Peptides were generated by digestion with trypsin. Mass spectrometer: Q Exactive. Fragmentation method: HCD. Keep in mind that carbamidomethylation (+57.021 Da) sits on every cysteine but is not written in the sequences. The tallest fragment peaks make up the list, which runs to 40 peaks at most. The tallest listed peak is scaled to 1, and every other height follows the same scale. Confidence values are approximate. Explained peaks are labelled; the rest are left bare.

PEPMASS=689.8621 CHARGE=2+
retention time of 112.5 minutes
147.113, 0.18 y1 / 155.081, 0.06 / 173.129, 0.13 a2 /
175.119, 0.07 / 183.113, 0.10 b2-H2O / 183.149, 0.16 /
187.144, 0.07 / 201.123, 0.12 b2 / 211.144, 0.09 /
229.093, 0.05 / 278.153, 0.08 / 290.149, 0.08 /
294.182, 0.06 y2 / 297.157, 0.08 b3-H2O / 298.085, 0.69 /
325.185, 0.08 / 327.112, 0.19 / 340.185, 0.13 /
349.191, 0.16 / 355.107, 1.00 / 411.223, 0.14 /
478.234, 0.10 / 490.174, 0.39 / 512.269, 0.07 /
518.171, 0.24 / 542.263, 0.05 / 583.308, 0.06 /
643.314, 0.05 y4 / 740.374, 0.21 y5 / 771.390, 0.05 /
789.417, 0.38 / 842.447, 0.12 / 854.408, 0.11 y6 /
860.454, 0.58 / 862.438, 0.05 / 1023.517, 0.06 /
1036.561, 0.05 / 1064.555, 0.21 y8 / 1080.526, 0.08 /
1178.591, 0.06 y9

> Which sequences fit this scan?
- VTNPINPWYFK, confident, 99%

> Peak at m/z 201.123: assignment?
Ion: b2. m/z: 201.123. Corresponds to the first 2 residues (VT), charge 1+.

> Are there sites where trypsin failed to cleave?
None were missed.

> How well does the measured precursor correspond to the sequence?
Error +1.1 ppm vs. calculated m/z 689.8613.